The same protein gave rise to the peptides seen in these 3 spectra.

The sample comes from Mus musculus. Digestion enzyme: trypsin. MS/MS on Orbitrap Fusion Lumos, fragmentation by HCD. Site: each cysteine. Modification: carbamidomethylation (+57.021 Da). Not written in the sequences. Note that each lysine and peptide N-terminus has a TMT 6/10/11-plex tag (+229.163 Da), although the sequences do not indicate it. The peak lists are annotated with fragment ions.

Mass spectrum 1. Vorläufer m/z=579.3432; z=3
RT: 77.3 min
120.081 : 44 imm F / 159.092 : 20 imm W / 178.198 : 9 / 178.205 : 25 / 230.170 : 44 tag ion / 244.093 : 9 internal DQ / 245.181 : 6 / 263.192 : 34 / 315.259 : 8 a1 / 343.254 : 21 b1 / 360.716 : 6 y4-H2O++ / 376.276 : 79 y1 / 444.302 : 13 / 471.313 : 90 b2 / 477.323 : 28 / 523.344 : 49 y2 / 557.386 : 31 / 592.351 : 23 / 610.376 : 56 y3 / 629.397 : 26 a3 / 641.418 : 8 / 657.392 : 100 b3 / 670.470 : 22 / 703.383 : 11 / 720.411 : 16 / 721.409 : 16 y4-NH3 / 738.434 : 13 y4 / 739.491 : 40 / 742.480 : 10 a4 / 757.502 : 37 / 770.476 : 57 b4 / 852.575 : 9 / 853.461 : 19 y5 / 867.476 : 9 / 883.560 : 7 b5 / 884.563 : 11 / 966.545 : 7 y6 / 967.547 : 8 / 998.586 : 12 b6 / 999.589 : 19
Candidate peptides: {"LQWLLDQSFK": 0.99}

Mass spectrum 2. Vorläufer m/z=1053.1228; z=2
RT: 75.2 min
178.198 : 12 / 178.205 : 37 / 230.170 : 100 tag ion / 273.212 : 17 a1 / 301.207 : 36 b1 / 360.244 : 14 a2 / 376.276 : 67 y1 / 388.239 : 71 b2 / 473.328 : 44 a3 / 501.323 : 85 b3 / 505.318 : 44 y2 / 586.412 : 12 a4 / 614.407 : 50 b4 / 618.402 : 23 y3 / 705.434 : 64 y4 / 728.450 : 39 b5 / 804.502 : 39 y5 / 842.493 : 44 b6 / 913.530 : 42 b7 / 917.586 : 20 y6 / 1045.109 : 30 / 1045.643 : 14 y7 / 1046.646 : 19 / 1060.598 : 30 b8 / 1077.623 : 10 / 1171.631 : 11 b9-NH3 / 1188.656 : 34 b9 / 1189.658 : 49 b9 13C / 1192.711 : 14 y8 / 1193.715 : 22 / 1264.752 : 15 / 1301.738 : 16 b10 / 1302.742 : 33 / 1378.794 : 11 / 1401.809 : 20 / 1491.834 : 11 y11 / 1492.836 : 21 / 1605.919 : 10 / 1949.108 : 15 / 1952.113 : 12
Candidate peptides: {"ASLINNAFQLVSIEK": 0.99}

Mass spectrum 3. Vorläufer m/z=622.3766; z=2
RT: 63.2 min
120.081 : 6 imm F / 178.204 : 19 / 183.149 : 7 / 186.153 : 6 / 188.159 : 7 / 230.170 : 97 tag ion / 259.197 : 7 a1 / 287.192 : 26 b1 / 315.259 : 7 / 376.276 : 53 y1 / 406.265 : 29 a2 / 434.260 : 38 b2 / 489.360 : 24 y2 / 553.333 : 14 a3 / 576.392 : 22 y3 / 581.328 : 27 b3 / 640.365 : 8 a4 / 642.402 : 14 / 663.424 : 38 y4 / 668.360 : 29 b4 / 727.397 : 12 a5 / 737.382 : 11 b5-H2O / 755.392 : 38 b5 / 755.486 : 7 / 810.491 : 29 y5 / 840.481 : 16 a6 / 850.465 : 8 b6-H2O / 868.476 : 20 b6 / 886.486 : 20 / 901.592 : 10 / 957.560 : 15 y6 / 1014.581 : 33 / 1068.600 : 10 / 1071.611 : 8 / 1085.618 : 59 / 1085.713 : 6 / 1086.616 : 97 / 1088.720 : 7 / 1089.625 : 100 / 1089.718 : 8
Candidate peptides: {"GFFSSLK": 0.99}

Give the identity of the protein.
Endoplasmic reticulum aminopeptidase 1 (Erap1, Q9EQH2).

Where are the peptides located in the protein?
ASLINNAFQLVSIEK (626-640), LQWLLDQSFK (803-812), GFFSSLK (882-888).

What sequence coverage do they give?
In residues: 32 of 930, or 3%.